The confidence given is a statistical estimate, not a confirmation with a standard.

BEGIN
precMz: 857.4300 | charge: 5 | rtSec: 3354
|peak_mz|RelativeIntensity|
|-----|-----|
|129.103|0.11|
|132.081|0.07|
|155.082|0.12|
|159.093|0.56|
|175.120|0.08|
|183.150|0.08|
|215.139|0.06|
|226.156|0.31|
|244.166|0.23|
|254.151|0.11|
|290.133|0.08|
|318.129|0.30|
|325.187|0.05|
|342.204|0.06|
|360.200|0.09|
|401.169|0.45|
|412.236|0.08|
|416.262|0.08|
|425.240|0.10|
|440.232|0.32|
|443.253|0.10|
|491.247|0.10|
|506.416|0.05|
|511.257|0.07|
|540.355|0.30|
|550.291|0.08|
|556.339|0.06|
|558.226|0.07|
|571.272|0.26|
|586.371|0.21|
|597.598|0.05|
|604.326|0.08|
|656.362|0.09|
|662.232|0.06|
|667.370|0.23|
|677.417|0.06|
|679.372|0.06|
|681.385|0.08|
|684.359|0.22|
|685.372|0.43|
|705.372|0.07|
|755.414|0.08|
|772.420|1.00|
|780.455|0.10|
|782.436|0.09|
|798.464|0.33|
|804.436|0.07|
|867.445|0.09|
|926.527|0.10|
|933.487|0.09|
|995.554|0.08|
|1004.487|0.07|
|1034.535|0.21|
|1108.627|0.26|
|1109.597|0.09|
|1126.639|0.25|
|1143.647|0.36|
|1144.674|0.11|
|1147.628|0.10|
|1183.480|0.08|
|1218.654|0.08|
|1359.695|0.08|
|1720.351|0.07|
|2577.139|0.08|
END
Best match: LDLTLEIQTVGEQEN(+0.98)GDEAPGVWMIPTSDPAANLHPAKPK [0.75]; LDLTLEIQTVGEQ(+0.98)ENGDEAPGVWMIPTSDPAANLHPAKPK [0.10]; LDLTLEIQTVGEQENGDEAPGVWMIPTSDPAANLHPAKPK at M+1 [0.05]
From protein: DNA-dependent protein kinase catalytic subunit (PRKDC, P78527) | Protein's organism: Homo sapiens | Measured neutral mass: 4282.114 Da
Assignments (best match): y2 244.17, y5 540.36, y6 677.42, y15²⁺ 772.42, b3 342.20, b4 443.25, b5 556.34, b6 685.37, b7 798.46, b8 926.53, b10 1126.64, y1-H2O 129.10, y2-H2O 226.16, b4-H2O 425.24, b6-H2O 667.37, b7-H2O 780.46, b10-H2O 1108.63, internal PG 155.08, internal LT 215.14, internal PGV 254.15, internal WM-CO 290.13, internal WM 318.13, internal APGV 325.19, internal PTSD 401.17, internal PGVW 440.23, internal PGVWM 571.27, internal PAANLH 604.33, internal PGVWMI 684.36, imm. W 159.09

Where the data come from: The sample was prepared from Homo sapiens. Proteins were digested with trypsin. Ion dissociation was performed by HCD.